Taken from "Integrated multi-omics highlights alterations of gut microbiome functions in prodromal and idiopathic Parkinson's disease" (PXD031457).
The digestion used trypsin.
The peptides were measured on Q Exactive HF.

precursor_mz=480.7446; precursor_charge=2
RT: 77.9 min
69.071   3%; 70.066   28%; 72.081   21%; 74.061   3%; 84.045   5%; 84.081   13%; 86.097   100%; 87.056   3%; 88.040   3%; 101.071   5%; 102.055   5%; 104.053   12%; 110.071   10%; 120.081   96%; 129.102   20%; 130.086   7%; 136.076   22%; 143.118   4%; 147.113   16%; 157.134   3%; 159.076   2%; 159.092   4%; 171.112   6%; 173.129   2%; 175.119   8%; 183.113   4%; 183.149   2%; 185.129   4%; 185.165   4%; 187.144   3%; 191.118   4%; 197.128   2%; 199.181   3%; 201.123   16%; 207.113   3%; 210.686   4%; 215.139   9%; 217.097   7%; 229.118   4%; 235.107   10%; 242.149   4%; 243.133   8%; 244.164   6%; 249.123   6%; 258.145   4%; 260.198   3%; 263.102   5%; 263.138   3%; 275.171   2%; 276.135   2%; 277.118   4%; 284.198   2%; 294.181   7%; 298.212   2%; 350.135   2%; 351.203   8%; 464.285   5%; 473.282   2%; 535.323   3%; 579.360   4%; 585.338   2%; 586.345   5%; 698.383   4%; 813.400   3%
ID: FDYALGFK
ID confidence: very high, 99%
Close rivals: none in contention
Mods: none; Chemical formula: C48H65N9O12; Cleavages seen: 6 of 7; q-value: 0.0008; Residues the ladder does not order: F1-D2
Fragment matches:
- Imm-K-NH3, 84.081
- Imm-L/I, 86.097
- Imm-D, 88.040
- Imm-F, 120.081
- y1-H2O, 129.102
- y1-NH3, 130.086
- Imm-Y, 136.076
- int(LG-CO), 143.118
- y1, 147.113
- int(AL-CO), 157.134
- int(LG), 171.112
- int(AL), 185.129
- a2, 235.107
- int(ALG), 242.149
- b2, 263.102
- y2, 294.181
- int(DYA), 350.135
- y3, 351.203
- y4, 464.285
- y5, 535.323
- y6, 698.383